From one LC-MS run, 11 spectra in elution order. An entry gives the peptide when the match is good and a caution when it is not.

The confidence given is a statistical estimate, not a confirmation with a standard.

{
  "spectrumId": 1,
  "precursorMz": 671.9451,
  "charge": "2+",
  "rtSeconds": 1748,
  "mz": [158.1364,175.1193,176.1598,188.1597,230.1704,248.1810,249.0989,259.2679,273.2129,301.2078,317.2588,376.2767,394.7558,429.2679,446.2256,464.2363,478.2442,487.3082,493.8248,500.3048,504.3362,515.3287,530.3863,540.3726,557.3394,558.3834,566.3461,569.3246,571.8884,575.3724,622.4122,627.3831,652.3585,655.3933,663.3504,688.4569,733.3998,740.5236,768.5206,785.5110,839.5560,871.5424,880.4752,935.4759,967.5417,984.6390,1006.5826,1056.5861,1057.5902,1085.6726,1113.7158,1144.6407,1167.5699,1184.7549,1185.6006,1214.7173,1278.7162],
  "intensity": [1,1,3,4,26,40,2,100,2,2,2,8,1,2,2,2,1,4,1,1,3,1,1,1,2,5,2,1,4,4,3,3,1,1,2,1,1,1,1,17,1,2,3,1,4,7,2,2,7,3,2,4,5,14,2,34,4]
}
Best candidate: VTK[+229.1629]PLAQK[+229.1629]
Certainty: 90%
Error: +0.5 ppm
What each peak is: 230.1704 is cleaved tag, 376.2767 is y1, 487.3082 is y2-NH3, 504.3362 is y2, 530.3863 is a3, 540.3726 is b3-H2O, 558.3834 is b3, 571.8884 is y6^2, 575.3724 is y3, 622.4122 is y7^2, 688.4569 is y4, 740.5236 is a5, 768.5206 is b5, 785.5110 is y5, 839.5560 is b6

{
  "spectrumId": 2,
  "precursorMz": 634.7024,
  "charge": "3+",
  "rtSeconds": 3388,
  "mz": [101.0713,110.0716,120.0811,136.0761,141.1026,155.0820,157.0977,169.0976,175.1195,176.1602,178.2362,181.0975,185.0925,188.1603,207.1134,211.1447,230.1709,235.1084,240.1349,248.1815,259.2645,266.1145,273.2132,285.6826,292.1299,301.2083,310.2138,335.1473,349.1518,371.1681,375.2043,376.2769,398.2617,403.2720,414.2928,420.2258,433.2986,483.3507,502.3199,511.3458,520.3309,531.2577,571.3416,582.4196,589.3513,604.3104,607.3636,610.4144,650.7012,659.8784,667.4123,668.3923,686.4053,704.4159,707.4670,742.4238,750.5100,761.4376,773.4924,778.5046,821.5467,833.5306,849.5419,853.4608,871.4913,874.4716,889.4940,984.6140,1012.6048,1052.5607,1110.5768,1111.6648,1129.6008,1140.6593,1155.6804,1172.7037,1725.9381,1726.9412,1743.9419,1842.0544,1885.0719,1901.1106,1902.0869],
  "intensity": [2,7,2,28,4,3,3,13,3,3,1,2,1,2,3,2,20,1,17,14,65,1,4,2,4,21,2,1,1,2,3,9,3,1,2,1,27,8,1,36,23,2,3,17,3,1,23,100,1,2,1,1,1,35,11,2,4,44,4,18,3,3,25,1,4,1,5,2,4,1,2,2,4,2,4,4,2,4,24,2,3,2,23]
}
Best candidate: [+229.1629]-APLVPAAYQGPSSGK[+229.1629] at M+1
Certainty: 99%
What each peak is: 101.0713 is immonium Q, 136.0761 is immonium Y, 141.1026 is internal PA-CO, 155.0820 is internal GP, 157.0977 is internal PS-CO, 169.0976 is internal PA, 185.0925 is internal PS, 207.1134 is internal AY-CO, 211.1447 is internal PL, 230.1709 is cleaved tag, 235.1084 is internal AY, 240.1349 is internal PAA, 273.2132 is a1, 292.1299 is internal YQ, 301.2083 is b1, 310.2138 is internal PLV, 349.1518 is internal YQG, 376.2769 is y1, 398.2617 is b2, 433.2986 is y2, 483.3507 is a3, 502.3199 is y3-H2O, 511.3458 is b3, 520.3309 is y3, 531.2577 is internal PAAYQ, 582.4196 is a4, 589.3513 is y4-H2O, 607.3636 is y4, 610.4144 is b4, 686.4053 is y5-H2O, 704.4159 is y5, 707.4670 is b5, 750.5100 is a6, 761.4376 is y6, 778.5046 is b6, 821.5467 is a7, 849.5419 is b7, 871.4913 is y7-H2O, 889.4940 is y7, 984.6140 is a8, 1012.6048 is b8, 1052.5607 is y8, 1140.6593 is b9

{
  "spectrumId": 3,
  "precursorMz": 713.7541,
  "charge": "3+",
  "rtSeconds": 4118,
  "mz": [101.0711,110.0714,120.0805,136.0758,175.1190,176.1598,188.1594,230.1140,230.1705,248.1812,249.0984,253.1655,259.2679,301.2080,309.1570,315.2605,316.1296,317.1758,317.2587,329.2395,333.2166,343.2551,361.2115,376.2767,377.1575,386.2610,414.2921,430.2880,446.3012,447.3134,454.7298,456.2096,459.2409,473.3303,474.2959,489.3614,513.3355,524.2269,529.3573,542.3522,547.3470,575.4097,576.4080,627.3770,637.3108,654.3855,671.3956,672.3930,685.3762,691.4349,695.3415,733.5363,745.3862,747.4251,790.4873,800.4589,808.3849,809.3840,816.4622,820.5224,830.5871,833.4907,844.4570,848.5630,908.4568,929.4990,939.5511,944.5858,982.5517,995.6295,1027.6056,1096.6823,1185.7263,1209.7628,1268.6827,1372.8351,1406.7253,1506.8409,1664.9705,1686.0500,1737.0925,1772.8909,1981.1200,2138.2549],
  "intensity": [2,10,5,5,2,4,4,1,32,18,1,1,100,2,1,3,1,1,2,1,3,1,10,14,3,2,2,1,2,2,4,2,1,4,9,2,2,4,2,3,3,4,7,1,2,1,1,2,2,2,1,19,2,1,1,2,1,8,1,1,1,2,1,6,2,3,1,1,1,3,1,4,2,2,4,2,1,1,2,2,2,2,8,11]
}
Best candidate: [+229.1629]-MLPTQEITFN[+0.9840]K[+229.1629]K[+229.1629] at M+1
Certainty: 90%
What each peak is: 101.0711 is immonium Q, 120.0805 is immonium F, 230.1705 is cleaved tag, 333.2166 is a1, 361.2115 is b1, 376.2767 is y1, 446.3012 is a2, 456.2096 is internal PTQE, 474.2959 is b2, 654.3855 is b4-H2O, 672.3930 is b4, 733.5363 is y2, 800.4589 is b5, 848.5630 is y3, 929.4990 is b6, 995.6295 is y4, 1096.6823 is y5, 1209.7628 is y6, 1664.9705 is y10, 2138.2549 is precursor

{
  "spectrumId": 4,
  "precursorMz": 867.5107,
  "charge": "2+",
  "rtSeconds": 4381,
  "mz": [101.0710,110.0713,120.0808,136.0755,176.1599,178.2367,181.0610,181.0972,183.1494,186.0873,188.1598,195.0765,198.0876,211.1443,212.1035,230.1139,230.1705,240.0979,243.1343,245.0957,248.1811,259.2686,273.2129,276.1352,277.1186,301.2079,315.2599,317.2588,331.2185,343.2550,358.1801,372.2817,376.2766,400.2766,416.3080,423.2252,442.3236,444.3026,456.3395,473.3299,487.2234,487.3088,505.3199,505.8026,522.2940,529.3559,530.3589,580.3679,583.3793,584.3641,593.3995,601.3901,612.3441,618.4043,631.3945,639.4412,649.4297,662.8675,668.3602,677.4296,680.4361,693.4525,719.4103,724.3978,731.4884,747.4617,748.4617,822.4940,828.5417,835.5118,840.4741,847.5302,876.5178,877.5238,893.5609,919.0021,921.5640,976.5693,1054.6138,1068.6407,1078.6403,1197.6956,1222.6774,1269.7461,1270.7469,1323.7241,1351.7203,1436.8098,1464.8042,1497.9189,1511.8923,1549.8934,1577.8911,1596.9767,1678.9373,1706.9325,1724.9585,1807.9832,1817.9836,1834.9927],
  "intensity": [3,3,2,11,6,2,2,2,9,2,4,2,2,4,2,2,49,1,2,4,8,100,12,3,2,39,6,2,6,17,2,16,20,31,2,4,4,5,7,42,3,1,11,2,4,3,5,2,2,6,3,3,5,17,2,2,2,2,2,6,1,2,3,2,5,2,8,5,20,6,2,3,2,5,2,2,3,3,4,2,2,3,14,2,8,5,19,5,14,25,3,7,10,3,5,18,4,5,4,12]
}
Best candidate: [+229.1629]-AVPM[+15.9949]IEVFQPK[+229.1629] at M+1
Certainty: 99%
What each peak is: 101.0710 is immonium Q, 120.0808 is immonium F, 230.1705 is cleaved tag, 273.2129 is a1, 301.2079 is b1, 358.1801 is internal PM[+15.9949]I, 372.2817 is a2, 376.2766 is y1, 400.2766 is b2, 473.3299 is y2, 487.2234 is internal PM[+15.9949]IE, 580.3679 is b4-CH4SO, 583.3793 is y3-H2O, 584.3641 is y3-NH3, 601.3901 is y3, 693.4525 is b5-CH4SO, 748.4617 is y4, 822.4940 is b6-CH4SO, 847.5302 is y5, 921.5640 is b7-CH4SO, 976.5693 is y6, 1269.7461 is y9-CH4SO, 1270.7469 is y9-CH4SO+i

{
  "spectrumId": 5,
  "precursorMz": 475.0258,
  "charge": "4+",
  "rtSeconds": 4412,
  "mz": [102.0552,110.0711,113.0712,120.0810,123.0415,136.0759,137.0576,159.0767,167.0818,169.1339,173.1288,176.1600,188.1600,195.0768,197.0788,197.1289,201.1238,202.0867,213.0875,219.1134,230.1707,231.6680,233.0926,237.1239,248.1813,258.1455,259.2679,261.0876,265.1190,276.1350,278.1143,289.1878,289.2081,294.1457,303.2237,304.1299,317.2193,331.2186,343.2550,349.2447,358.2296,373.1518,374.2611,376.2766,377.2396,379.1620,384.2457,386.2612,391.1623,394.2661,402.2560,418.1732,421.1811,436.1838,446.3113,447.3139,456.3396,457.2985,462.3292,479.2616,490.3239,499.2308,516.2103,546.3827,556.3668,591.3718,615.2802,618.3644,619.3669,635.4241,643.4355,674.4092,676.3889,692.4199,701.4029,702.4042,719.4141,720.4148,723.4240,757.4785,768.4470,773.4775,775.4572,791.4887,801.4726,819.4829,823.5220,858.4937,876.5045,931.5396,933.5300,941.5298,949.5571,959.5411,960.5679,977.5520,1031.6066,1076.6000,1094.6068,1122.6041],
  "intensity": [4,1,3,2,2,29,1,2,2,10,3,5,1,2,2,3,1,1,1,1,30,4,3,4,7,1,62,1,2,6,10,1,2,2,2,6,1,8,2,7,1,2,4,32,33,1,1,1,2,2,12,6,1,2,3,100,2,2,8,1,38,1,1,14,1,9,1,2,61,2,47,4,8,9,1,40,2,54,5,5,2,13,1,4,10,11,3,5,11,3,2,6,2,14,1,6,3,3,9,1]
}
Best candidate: [+229.1629]-FIETVGTYNPVAK[+229.1629]
Certainty: 99%
Error: -1.1 ppm
What each peak is: 102.0552 is immonium E, 120.0810 is immonium F, 136.0759 is immonium Y, 159.0767 is internal GT, 169.1339 is internal PV-CO, 173.1288 is internal TV-CO, 197.1289 is internal PV, 201.1238 is internal TV, 230.1707 is cleaved tag, 237.1239 is internal TY-CO, 258.1455 is internal TVG, 265.1190 is internal TY, 278.1143 is internal YN, 349.2447 is a1, 376.2766 is y1, 377.2396 is b1, 379.1620 is internal TYN, 436.1838 is internal GTYN, 447.3139 is y2, 462.3292 is a2, 490.3239 is b2, 546.3827 is y3, 591.3718 is a3, 619.3669 is b3, 643.4355 is y4, 692.4199 is a4, 702.4042 is b4-H2O, 720.4148 is b4, 757.4785 is y5, 791.4887 is a5, 801.4726 is b5-H2O, 819.4829 is b5, 858.4937 is b6-H2O, 876.5045 is b6, 949.5571 is a7, 959.5411 is b7-H2O, 977.5520 is b7, 1122.6041 is b8-H2O

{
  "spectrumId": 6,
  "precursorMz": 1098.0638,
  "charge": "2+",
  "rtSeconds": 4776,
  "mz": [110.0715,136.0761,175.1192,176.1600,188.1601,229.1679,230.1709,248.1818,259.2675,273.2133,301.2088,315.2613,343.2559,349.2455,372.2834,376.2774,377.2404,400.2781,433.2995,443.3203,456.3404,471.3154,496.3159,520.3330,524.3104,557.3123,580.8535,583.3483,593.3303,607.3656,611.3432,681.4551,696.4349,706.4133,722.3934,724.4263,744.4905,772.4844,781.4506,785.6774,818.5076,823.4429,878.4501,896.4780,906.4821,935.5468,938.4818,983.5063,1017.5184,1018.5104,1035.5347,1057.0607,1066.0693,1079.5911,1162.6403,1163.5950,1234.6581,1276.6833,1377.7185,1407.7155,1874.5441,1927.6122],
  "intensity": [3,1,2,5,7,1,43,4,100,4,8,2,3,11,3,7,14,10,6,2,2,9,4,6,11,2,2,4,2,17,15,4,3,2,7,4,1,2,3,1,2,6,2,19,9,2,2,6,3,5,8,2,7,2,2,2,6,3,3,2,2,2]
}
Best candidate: [+229.1629]-FFSLGDSLQM[+15.9949]TDSSGK[+229.1629] at M+1
Certainty: 99%
What each peak is: 230.1709 is cleaved tag, 349.2455 is a1, 376.2774 is y1, 377.2404 is b1, 433.2995 is y2, 496.3159 is a2, 520.3330 is y3, 524.3104 is b2, 583.3483 is a3, 593.3303 is b3-H2O, 607.3656 is y4, 611.3432 is b3, 696.4349 is a4, 706.4133 is b4-H2O, 722.3934 is y5, 724.4263 is b4, 781.4506 is b5, 823.4429 is y6, 896.4780 is b6, 906.4821 is y7-CH4SO, 983.5063 is b7, 1234.6581 is y10-CH4SO

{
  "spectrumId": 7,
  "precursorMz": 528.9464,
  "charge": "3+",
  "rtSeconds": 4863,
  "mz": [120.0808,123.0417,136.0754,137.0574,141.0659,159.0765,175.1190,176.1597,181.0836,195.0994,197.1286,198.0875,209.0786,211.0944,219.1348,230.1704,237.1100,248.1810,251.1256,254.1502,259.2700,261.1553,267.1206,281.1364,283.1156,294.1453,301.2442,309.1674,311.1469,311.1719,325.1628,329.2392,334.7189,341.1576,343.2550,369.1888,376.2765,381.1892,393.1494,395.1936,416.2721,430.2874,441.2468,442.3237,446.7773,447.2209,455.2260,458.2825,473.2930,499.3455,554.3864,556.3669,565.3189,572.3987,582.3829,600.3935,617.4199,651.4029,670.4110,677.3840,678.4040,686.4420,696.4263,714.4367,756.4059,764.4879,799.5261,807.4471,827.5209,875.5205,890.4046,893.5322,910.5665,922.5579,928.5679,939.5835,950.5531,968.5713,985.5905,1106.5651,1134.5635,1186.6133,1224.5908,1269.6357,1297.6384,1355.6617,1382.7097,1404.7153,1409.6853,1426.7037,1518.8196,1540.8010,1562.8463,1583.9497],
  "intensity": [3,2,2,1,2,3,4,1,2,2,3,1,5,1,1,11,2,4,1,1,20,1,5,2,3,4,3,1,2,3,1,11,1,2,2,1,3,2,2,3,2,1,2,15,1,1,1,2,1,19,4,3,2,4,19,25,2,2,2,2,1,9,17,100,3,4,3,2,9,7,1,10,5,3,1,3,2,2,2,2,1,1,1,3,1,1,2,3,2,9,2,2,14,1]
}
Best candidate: [+229.1629]-FSTIEGTFYLR with a sodium ion in place of a proton (+21.982 Da); the site is not settled
Certainty: 40%
Not ruled out: something unlisted, 60%
What each peak is: 120.0808 is immonium F, 136.0754 is immonium Y, 175.1190 is y1, 230.1704 is cleaved tag, 565.3189 is b3, 678.4040 is b4, 756.4059 is y6, 890.4046 is y7-NH3, 1106.5651 is a8, 1134.5635 is b8, 1269.6357 is a9, 1297.6384 is b9

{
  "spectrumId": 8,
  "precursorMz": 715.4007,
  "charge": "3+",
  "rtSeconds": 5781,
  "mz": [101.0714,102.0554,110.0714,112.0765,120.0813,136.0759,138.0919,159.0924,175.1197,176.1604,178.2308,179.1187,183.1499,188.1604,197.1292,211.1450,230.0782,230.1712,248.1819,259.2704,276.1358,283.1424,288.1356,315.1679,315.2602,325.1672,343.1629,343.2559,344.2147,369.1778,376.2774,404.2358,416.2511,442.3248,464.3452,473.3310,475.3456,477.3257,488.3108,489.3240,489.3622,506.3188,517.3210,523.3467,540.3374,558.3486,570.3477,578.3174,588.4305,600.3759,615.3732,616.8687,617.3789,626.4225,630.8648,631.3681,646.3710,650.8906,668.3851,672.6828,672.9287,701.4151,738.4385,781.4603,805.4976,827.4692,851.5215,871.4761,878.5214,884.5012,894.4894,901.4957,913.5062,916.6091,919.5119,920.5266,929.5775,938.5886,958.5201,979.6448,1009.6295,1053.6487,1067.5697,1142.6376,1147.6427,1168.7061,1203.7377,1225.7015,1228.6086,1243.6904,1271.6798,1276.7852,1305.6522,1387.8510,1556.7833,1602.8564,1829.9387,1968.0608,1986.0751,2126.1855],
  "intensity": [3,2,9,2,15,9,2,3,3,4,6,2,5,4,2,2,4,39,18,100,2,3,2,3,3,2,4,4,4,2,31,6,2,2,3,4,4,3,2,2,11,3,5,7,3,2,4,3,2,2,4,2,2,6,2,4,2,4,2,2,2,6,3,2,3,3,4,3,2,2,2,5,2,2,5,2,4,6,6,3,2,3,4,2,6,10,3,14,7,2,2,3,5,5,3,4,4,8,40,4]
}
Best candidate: [+229.1629]-NFSILDTADQLSVIK[+229.1629] + a sodium ion in place of a proton (+21.982 Da) (site open)
Certainty: 90%
What each peak is: 101.0714 is immonium Q, 120.0813 is immonium F, 230.1712 is cleaved tag, 344.2147 is b1, 376.2774 is y1, 489.3622 is y2, 578.3174 is b3, 588.4305 is y3, 827.4692 is y13^2, 901.4957 is b6-H2O, 916.6091 is y6, 919.5119 is b6, 1225.7015 is y9, 1228.6086 is b9, 1556.7833 is b12

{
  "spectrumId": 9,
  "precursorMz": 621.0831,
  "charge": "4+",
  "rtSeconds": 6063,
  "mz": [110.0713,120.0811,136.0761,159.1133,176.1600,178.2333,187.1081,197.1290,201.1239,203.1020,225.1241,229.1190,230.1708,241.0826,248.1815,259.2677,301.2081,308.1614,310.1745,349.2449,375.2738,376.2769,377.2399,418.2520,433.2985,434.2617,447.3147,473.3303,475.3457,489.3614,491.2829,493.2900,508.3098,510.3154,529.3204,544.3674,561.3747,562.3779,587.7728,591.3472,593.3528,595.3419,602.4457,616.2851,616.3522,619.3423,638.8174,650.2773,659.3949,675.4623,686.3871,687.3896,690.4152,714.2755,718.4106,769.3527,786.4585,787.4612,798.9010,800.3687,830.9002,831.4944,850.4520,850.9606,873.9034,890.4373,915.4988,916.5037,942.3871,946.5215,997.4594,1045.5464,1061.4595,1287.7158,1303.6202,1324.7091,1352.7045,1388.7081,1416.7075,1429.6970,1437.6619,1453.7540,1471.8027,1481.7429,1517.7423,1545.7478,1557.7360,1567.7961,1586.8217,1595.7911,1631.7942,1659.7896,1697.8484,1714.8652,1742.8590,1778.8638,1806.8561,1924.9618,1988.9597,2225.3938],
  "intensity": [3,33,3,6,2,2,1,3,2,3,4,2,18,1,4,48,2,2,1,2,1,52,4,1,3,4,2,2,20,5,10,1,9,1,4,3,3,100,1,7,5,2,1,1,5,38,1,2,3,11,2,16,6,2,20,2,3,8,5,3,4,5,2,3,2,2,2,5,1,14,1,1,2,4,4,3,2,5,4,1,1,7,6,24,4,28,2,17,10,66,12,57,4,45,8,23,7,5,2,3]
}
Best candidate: no reliable match

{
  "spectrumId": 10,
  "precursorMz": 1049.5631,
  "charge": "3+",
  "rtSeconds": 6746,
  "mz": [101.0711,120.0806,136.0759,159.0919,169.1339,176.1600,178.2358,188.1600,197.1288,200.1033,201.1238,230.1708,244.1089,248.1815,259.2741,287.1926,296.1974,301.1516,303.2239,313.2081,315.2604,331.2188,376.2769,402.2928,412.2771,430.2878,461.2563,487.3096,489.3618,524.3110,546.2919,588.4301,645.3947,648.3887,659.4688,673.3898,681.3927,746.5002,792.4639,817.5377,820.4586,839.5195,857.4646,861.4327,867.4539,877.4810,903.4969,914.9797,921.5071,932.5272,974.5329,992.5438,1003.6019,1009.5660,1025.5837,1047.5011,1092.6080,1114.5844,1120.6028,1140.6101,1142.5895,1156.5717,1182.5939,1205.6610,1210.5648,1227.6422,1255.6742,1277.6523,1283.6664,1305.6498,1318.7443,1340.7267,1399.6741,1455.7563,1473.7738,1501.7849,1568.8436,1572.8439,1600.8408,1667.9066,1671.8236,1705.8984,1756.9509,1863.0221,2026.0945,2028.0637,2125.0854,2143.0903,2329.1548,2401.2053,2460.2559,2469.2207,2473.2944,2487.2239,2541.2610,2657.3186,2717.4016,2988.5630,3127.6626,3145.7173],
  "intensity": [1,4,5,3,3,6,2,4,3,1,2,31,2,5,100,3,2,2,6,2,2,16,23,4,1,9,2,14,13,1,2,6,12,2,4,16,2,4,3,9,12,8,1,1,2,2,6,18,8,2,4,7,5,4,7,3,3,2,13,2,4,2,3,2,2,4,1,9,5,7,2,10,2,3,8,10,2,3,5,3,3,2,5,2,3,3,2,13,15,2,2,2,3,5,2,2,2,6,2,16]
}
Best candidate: [+229.1629]-TVGWFTAQYPVVLDISDADASAVIK[+229.1629], carrying a sodium ion in place of a proton (+21.982 Da) at an undetermined site
Certainty: 90%
What each peak is: 101.0711 is immonium Q, 120.0806 is immonium F, 136.0759 is immonium Y, 159.0919 is immonium W, 230.1708 is cleaved tag, 296.1974 is internal PVV, 301.1516 is internal TAQ, 303.2239 is a1, 331.2188 is b1, 376.2769 is y1, 402.2928 is a2, 412.2771 is b2-H2O, 430.2878 is b2, 487.3096 is b3, 489.3618 is y2, 524.3110 is internal PVVLD, 588.4301 is y3, 645.3947 is a4, 659.4688 is y4, 673.3898 is b4, 746.5002 is y5, 792.4639 is a5, 817.5377 is y6, 820.4586 is b5, 903.4969 is b6-H2O, 921.5071 is b6, 932.5272 is y16^2, 974.5329 is b7-H2O, 992.5438 is b7, 1025.5837 is y8, 1092.6080 is a8, 1120.6028 is b8, 1140.6101 is y9, 1227.6422 is y10, 1255.6742 is a9, 1283.6664 is b9, 1340.7267 is y11, 1455.7563 is y12, 1568.8436 is y13, 1667.9066 is y14, 2401.2053 is b20, 2541.2610 is b22-H2O, 2717.4016 is y23

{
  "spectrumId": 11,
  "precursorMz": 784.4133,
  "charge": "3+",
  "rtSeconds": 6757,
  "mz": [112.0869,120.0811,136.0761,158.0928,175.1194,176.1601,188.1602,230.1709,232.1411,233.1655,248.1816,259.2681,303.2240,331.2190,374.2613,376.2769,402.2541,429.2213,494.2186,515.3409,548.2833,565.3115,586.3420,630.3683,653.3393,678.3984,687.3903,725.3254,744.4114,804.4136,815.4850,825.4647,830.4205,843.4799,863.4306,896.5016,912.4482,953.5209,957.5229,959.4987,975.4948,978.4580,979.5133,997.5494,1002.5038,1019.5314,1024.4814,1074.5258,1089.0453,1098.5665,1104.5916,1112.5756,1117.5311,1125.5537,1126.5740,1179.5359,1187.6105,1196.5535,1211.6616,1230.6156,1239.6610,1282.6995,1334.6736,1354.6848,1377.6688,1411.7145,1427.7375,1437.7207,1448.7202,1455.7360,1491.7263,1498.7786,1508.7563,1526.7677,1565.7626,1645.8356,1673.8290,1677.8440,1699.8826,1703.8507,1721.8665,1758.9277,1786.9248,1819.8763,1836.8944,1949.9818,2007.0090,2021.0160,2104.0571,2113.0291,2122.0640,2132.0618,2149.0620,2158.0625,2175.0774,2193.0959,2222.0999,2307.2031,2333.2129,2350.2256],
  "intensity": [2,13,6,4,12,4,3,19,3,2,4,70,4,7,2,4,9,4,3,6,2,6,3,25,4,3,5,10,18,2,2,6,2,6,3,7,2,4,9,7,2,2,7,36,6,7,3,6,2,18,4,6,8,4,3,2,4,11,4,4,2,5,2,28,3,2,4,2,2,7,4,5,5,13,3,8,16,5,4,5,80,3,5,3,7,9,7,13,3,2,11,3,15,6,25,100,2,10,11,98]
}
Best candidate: unknown

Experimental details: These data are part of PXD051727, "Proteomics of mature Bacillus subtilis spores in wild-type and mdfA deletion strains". The sample derives from Bacillus subtilis PY79. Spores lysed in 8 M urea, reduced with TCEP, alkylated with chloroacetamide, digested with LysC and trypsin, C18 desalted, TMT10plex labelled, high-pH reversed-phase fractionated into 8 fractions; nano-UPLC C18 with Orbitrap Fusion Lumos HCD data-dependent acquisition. Sample details: strain: PY79; material: mature spores; extract: high pH reversed-phase peptide fraction; fraction: 6. The digesting enzyme was trypsin.